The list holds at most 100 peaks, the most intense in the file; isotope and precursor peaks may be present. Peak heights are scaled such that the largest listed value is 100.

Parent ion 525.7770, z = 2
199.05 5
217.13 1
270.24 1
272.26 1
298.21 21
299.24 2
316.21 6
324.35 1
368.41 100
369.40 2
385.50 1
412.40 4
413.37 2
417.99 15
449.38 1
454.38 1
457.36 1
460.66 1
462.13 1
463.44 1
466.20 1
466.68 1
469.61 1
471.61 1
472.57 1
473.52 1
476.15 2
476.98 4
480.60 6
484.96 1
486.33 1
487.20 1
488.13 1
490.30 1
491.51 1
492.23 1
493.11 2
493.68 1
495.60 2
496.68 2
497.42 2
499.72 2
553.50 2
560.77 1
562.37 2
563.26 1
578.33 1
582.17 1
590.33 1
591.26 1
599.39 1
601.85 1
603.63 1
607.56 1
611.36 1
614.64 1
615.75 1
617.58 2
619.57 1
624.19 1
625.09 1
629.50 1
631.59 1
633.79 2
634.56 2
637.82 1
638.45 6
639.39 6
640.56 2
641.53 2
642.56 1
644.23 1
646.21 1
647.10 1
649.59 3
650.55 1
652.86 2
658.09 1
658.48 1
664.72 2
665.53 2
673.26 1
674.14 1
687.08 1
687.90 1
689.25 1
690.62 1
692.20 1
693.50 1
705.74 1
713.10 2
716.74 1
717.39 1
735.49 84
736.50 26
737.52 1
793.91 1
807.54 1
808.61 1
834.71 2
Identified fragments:
m/z 412.40: y4
m/z 638.45: y6
m/z 735.49: y7
m/z 368.41: y7^2
m/z 834.71: y8
m/z 417.99: y8^2
m/z 316.21: b3
m/z 639.39: b6
m/z 736.50: b7
m/z 199.05: b2-H2O
m/z 298.21: b3-H2O
m/z 640.56: b6 iso1
m/z 737.52: b7 iso1
Sequence: DTVPPEPPAK [99%]
Mods: none; Elemental formula: C47H75N11O16; Calculated mass: 1049.5393 Da; Precursor mass error: +0.1 ppm; Matched intensity: 70%; Cleavages seen: 5 of 9; Protein: Protein CBFA2T2 (Cbfa2t2, O70374); Location: 240-249; Protein's organism: Mus musculus; Observed mass: 1049.539 Da; Order not fixed by the main ion series: D1-T2, P5-E6, P8-K10

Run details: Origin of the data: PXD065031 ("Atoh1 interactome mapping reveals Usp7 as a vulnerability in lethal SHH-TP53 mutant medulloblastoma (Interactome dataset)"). Taxon: Mus musculus. Experimental condition: material: SHH medulloblastoma tumor; health: SHH medulloblastoma; extract: Flag/HA tandem affinity purification, on-bead trypsin digest. For digestion, trypsin was used. The fragmentation method was CID, and the measurements were made on LTQ Orbitrap Velos. Fragment masses are of low resolution, good to about 0.5 m/z.